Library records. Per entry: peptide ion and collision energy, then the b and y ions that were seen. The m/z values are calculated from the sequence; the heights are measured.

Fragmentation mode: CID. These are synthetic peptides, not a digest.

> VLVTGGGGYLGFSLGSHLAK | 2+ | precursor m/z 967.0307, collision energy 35
1. 1016.552=999 (y10+)
2. 811.420=728 (y17++)
3. 812.462=647 (y8+)
4. 1129.636=519 (y11+)
5. 959.531=376 (y9+)
6. 917.497=320 (y19++)
7. 917.509=320 (b10+)
8. 860.954=310 (y18++)
9. 612.346=289 (y6+)
10. 1520.786=271 (y16+)
11. 1463.764=233 (y15+)
12. 760.896=192 (y16++)
13. 1292.700=181 (y12+)
14. 1406.743=175 (y14+)
15. 1349.721=169 (y13+)
16. 725.430=167 (y7+)
17. 804.425=154 (b9+)
18. 1621.833=131 (y17+)
19. 555.325=103 (y5+)
20. 1715.911=84 (b18+)
21. 1465.769=79 (b16+)
22. 641.362=79 (b8+)
23. 1786.949=75 (b19+)
24. 1121.599=75 (b12+)
25. 732.386=59 (y15++)
26. 468.293=59 (y4+)
27. 527.319=54 (b6+)
28. 1321.715=45 (b14+)
29. 1378.737=43 (b15+)
30. 312.228=41 (b3+)
31. 974.531=41 (b11+)
32. 413.276=39 (b4+)
33. 1602.828=38 (b17+)
34. 584.340=34 (b7+)
35. 331.234=34 (y3+)
36. 703.875=29 (y14++)
37. 1208.631=28 (b13+)
38. 470.297=26 (b5+)
39. 675.364=26 (y13++)
40. 1720.902=23 (y18+)
41. 565.322=16 (y11++)

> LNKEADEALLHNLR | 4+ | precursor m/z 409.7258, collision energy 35
1. 508.271=999 (y13+++)
2. 470.256=345 (y12+++)
3. 418.759=147 (y7++)
4. 383.240=95 (y6++)
5. 483.280=93 (y8++)
6. 326.698=77 (y5++)
7. 400.693=75 (b7++)
8. 540.793=72 (y9++)
9. 640.833=57 (y11++)
10. 270.156=56 (y4++)
11. 539.305=51 (y4+)
12. 336.172=41 (b6++)
13. 402.246=38 (y3+)
14. 360.865=32 (y9+++)
15. 576.312=31 (y10++)
16. 228.134=29 (b2+)
17. 652.389=19 (y5+)
18. 255.829=17 (y6+++)
19. 485.272=17 (b4+)
20. 492.753=14 (b9++)
21. 556.309=13 (b5+)
22. 175.119=12 (y1+)
23. 279.508=12 (y7+++)
24. 427.558=11 (y11+++)
25. 671.336=11 (b6+)
26. 243.140=10 (b4++)
27. 436.211=10 (b8++)
28. 322.522=9 (y8+++)
29. 871.416=8 (b8+)
30. 288.203=7 (y2+)
31. 450.233=7 (b12+++)
32. 356.229=6 (b3+)
33. 549.295=5 (b10++)
34. 765.473=4 (y6+)
35. 984.500=3 (b9+)
36. 800.378=2 (b7+)
37. 218.134=2 (y5+++)
38. 836.510=2 (y7+)
39. 180.440=2 (y4+++)
40. 674.846=1 (b12++)
41. 761.902=1 (y13++)
42. 731.388=1 (b13++)
43. 1097.584=1 (b10+)
44. 965.553=1 (y8+)

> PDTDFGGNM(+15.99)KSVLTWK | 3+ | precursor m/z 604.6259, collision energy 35
1. 583.743=999 (b11++)
2. 800.395=742 (y14++)
3. 692.358=499 (y12++)
4. 857.909=497 (y15++)
5. 561.802=220 (y9++)
6. 590.313=176 (y10++)
7. 749.872=164 (y13++)
8. 618.824=144 (y11++)
9. 576.230=135 (b5+)
10. 733.424=126 (y6+)
11. 429.162=116 (b4+)
12. 547.324=95 (y4+)
13. 213.087=73 (b2+)
14. 646.392=64 (y5+)
15. 504.781=49 (y8++)
16. 314.135=47 (b3+)
17. 540.227=45 (b10++)
18. 833.383=42 (b15++)
19. 434.240=40 (y3+)
20. 740.343=38 (b14++)
21. 633.251=36 (b6+)
22. 633.277=36 (b12++)
23. 861.519=36 (y7+)
24. 333.192=31 (y2+)
25. 804.316=26 (b8+)
26. 431.263=25 (y7++)
27. 690.273=20 (b7+)
28. 951.351=16 (b9+)
29. 1079.446=12 (b10+)
30. 1008.555=10 (y8+)
31. 367.216=8 (y6++)
32. 1166.478=6 (b11+)
33. 274.166=6 (y4++)
34. 1122.598=4 (y9+)
35. 323.700=3 (y5++)
36. 1236.641=3 (y11+)
37. 1479.678=1 (b14+)
38. 1383.709=1 (y12+)
39. 1179.619=1 (y10+)
40. 1265.547=1 (b12+)
41. 1378.631=1 (b13+)

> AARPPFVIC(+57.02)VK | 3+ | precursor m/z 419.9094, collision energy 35
1. 370.216=999 (b7++)
2. 519.296=877 (y4+)
3. 618.364=500 (y5+)
4. 320.682=471 (b6++)
5. 558.323=454 (y9++)
6. 640.357=417 (b6+)
7. 309.686=330 (y5++)
8. 406.212=220 (y3+)
9. 260.152=197 (y4++)
10. 593.842=134 (y10++)
11. 739.425=131 (b7+)
12. 247.148=100 (b5++)
13. 426.758=55 (b8++)
14. 396.235=36 (b4+)
15. 765.433=34 (y6+)
16. 480.273=28 (y8++)
17. 143.081=28 (b2+)
18. 299.183=26 (b3+)
19. 556.308=19 (b10++)
20. 246.181=16 (y2+)
21. 506.773=11 (b9++)
22. 198.621=8 (b4++)
23. 147.113=7 (y1+)
24. 431.746=6 (y7++)
25. 493.288=4 (b5+)
26. 383.220=3 (y6++)
27. 852.509=2 (b8+)
28. 150.095=2 (b3++)
29. 203.610=2 (y3++)
30. 862.486=1 (y7+)
31. 959.538=1 (y8+)
32. 1012.540=1 (b9+)

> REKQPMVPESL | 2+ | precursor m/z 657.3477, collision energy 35
1. 869.466=999 (b7+)
2. 445.229=705 (y4+)
3. 639.357=377 (b5+)
4. 591.800=295 (b10++)
5. 544.298=291 (y5+)
6. 542.305=212 (b4+)
7. 548.284=133 (b9++)
8. 772.391=109 (y7+)
9. 770.398=57 (b6+)
10. 435.237=47 (b7++)
11. 414.246=42 (b3+)
12. 483.763=34 (b8++)
13. 219.134=25 (y2+)
14. 900.450=22 (y8+)
15. 579.297=22 (y10++)
16. 1095.562=19 (b9+)
17. 348.177=18 (y3+)
18. 385.703=16 (b6++)
19. 514.776=12 (y9++)
20. 1157.587=10 (y10+)
21. 966.519=10 (b8+)
22. 1182.594=6 (b10+)
23. 1028.544=6 (y9+)
24. 675.338=5 (y6+)
25. 320.182=4 (b5++)
26. 286.151=4 (b2+)

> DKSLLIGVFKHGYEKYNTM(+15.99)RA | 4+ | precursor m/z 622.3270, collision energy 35
1. 748.393=999 (y19+++)
2. 693.317=273 (y11++)
3. 727.435=235 (b7+)
4. 462.547=235 (y11+++)
5. 681.688=222 (y17+++)
6. 596.277=204 (y9++)
7. 908.944=188 (y15++)
8. 608.282=160 (y5+)
9. 799.751=125 (b20+++)
10. 572.654=108 (b15+++)
11. 643.993=103 (y16+++)
12. 858.478=100 (b15++)
13. 719.382=99 (y18+++)
14. 830.899=85 (y13++)
15. 771.345=84 (y6+)
16. 757.364=84 (y12++)
17. 965.486=82 (y16++)
18. 587.291=82 (y14+++)
19. 698.705=74 (b18+++)
20. 557.329=72 (b5+)
21. 826.503=68 (b8+)
22. 554.268=62 (y13+++)
23. 670.413=55 (b6+)
24. 794.430=54 (b14++)
25. 551.337=52 (b10++)
26. 747.717=45 (b19+++)
27. 494.239=40 (y4+)
28. 244.129=39 (b2+)
29. 505.245=37 (y12+++)
30. 880.433=37 (y14++)
31. 444.245=29 (b4+)
32. 1022.028=28 (y17++)
33. 486.942=27 (b13+++)
34. 487.289=27 (b9++)
35. 1101.667=26 (b10+)
36. 386.176=26 (y6++)
37. 973.572=24 (b9+)
38. 450.224=23 (y7++)
39. 648.377=21 (b12++)
40. 899.440=21 (y7+)
41. 331.161=19 (b3+)
42. 624.788=18 (y10++)
43. 627.009=14 (b16+++)
44. 393.191=14 (y3+)
45. 364.221=12 (b7++)
46. 432.587=10 (b12+++)
47. 1028.483=9 (y8+)
48. 246.156=9 (y2+)
49. 279.168=8 (b5++)
50. 413.580=7 (b11+++)
51. 300.485=6 (y7+++)
52. 1047.555=5 (b18++)
53. 197.099=5 (y3++)
54. 343.499=4 (y8+++)
55. 1248.568=4 (y10+)
56. 940.009=4 (b16++)
57. 1191.546=2 (y9+)
58. 1078.570=2 (y18++)
59. 1238.726=1 (b11+)

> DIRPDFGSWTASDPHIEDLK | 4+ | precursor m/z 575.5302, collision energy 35
1. 426.235=999 (y7++)
2. 613.307=283 (y11++)
3. 724.826=214 (b13++)
4. 562.783=164 (y10++)
5. 537.754=153 (b9++)
6. 527.264=143 (y9++)
7. 483.748=118 (y8++)
8. 588.278=114 (b10++)
9. 623.796=96 (b11++)
10. 471.233=84 (y12+++)
11. 561.590=76 (b15+++)
12. 260.197=72 (y2+)
13. 519.251=66 (y14+++)
14. 444.714=65 (b8++)
15. 718.336=56 (b19+++)
16. 778.373=54 (y14++)
17. 888.421=51 (b8+)
18. 568.274=36 (y15+++)
19. 500.244=35 (y13+++)
20. 667.312=33 (b12++)
21. 691.001=31 (y18+++)
22. 375.224=24 (y3+)
23. 504.266=23 (y4+)
24. 385.219=21 (b3+)
25. 606.616=20 (y16+++)
26. 617.350=19 (y5+)
27. 744.367=18 (b6+)
28. 801.389=18 (b7+)
29. 966.489=17 (y8+)
30. 749.862=17 (y13++)
31. 409.207=15 (y11+++)
32. 229.118=14 (b2+)
33. 597.299=14 (b5+)
34. 482.272=14 (b4+)
35. 401.198=13 (b7++)
36. 642.299=12 (b17+++)
37. 851.462=12 (y7+)
38. 638.967=12 (y17+++)
39. 299.153=11 (b5++)
40. 1074.500=10 (b9+)
41. 728.695=10 (y19+++)
42. 773.352=9 (b14++)
43. 599.285=9 (b16+++)
44. 284.492=9 (y7+++)
45. 841.882=7 (b15++)
46. 898.424=6 (b16++)
47. 754.409=4 (y6+)
48. 309.179=4 (y5++)
49. 957.947=4 (y17++)
50. 188.116=4 (y3++)
51. 252.141=3 (y6+++)
52. 962.945=3 (b17++)
53. 1053.521=2 (y9+)
54. 1124.558=1 (y10+)
55. 1020.458=1 (b18++)
56. 1077.000=1 (b19++)
57. 193.113=1 (b3++)

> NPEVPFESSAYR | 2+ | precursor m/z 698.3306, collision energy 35
1. 956.447=999 (y8+)
2. 440.214=205 (b4+)
3. 341.146=113 (b3+)
4. 1055.516=107 (y9+)
5. 641.309=105 (y11++)
6. 478.727=71 (y8++)
7. 212.103=32 (b2+)
8. 583.283=30 (y5+)
9. 1184.558=19 (y10+)
10. 528.261=16 (y9++)
11. 859.394=14 (y7+)
12. 712.326=14 (y6+)
13. 496.251=11 (y4+)
14. 813.378=9 (b7+)
15. 592.783=8 (y10++)
16. 900.410=8 (b8+)
17. 684.335=5 (b6+)
18. 409.219=4 (y3+)
19. 338.182=4 (y2+)
20. 1221.542=4 (b11+)
21. 537.267=4 (b5+)
22. 1058.479=3 (b10+)
23. 987.442=3 (b9+)
24. 430.201=1 (y7++)

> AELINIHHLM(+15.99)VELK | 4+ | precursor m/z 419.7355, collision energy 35
1. 625.340=999 (y10++)
2. 201.087=603 (b2+)
3. 535.632=568 (y13+++)
4. 260.197=292 (y2+)
5. 511.776=239 (y8++)
6. 681.882=158 (y11++)
7. 568.318=101 (y9++)
8. 492.618=82 (y12+++)
9. 374.717=78 (y6++)
10. 708.869=55 (b12++)
11. 472.915=52 (b12+++)
12. 314.171=47 (b3+)
13. 488.308=46 (y4+)
14. 464.754=44 (b8++)
15. 644.348=38 (b11++)
16. 443.247=34 (y7++)
17. 341.520=31 (y8+++)
18. 396.878=23 (b10+++)
19. 379.215=22 (y9+++)
20. 541.298=20 (b5+)
21. 635.343=19 (y5+)
22. 147.113=15 (y1+)
23. 748.427=10 (y6+)
24. 389.239=10 (y3+)
25. 521.296=9 (b9++)
26. 427.255=9 (b4+)
27. 885.486=8 (y7+)
28. 510.610=6 (b13+++)
29. 318.175=5 (y5++)
30. 429.901=5 (b11+++)
31. 654.382=4 (b6+)
32. 244.658=4 (y4++)
33. 1022.545=3 (y8+)
34. 928.500=1 (b8+)
35. 791.441=1 (b7+)
36. 195.123=1 (y3++)
37. 765.411=1 (b13++)
38. 1041.584=1 (b9+)
39. 802.945=1 (y13++)